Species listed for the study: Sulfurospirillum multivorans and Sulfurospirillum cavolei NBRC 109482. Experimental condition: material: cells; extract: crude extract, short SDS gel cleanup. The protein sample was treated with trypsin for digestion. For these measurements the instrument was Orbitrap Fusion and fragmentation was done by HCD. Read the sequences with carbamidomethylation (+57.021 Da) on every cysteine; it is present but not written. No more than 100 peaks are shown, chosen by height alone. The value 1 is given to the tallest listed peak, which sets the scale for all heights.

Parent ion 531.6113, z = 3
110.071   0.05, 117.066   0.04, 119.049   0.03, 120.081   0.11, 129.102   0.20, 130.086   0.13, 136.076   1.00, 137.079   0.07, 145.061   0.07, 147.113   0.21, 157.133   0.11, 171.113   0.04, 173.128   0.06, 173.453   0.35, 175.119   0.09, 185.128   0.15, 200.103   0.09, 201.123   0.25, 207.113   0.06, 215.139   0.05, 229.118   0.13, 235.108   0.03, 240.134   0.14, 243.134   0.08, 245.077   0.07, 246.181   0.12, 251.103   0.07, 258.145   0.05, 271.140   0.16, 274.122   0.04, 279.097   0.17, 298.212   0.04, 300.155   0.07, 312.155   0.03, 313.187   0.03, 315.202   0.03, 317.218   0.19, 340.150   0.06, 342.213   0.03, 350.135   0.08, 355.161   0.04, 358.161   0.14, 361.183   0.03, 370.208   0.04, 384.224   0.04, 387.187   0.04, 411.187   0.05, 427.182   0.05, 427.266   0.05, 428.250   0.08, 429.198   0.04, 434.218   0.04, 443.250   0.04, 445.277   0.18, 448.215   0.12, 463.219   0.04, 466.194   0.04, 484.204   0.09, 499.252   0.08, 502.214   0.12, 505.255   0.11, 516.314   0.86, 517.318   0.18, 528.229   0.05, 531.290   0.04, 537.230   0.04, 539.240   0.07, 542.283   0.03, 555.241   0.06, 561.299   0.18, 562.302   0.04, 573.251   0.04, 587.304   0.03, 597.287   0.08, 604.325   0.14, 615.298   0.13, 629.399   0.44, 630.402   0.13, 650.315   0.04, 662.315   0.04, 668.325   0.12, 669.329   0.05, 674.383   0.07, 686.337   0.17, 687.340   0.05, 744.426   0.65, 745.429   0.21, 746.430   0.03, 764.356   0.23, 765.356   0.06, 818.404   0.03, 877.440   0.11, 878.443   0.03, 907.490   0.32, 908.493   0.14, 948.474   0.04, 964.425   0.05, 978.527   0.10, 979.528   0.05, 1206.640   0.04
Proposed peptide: GSLEDLAYDIAQAVK (prob. 99%)
Precursor mass error: +1.7 ppm | Matched intensity: 76% | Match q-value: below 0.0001 | Observed mass: 1591.812 Da | Order taken from the database: G1-S2
Explained peaks: a2 = 117.07 | y1-H2O = 129.10 | y1-NH3 = 130.09 | immonium Y = 136.08 | immonium Y M+1 = 137.08 | b2 = 145.06 | y1 = 147.11 | int(LA-CO) = 157.13 | int(AV) = 171.11 | int(SL-CO) = 173.13 | int(LA) = 185.13 | int(AQ) = 200.10 | int(SL) = 201.12 | int(AY-CO) = 207.11 | int(LE-CO) = 215.14 | int(DL) = 229.12 | int(AY) = 235.11 | b3-H2O = 240.13 | int(LE) = 243.13 | int(ED) = 245.08 | y2 = 246.18 | int(YD-CO) = 251.10 | b3 = 258.15 | int(AQA) = 271.14 | int(YD) = 279.10 | int(DLA) = 300.16 | int(IAQ) = 313.19 | y6++ = 315.20 | y3 = 317.22 | int(LED-H2O) = 340.15 | int(AYD) = 350.14 | int(LED) = 358.16 | int(AQAV) = 370.21 | int(IAQA) = 384.22 | b4 = 387.19 | y4-H2O = 427.27 | y4-NH3 = 428.25 | int(EDLA) = 429.20 | y4 = 445.28 | int(DLAY) = 463.22 | b5-H2O = 484.20 | b5 = 502.21 | y5 = 516.31 | y5 M+1 = 517.32 | a6 = 587.30 | b6-H2O = 597.29 | b6 = 615.30 | y6 = 629.40 | y6 M+1 = 630.40 | b7-H2O = 668.33 | b7-H2O M+1 = 669.33 | b7 = 686.34 | b7 M+1 = 687.34 | y7 = 744.43 | y7 M+1 = 745.43 | y7 M+2 = 746.43 | y8 = 907.49 | y8 M+1 = 908.49 | b9 = 964.43 | y9 = 978.53 | y9 M+1 = 979.53 | y11 = 1206.64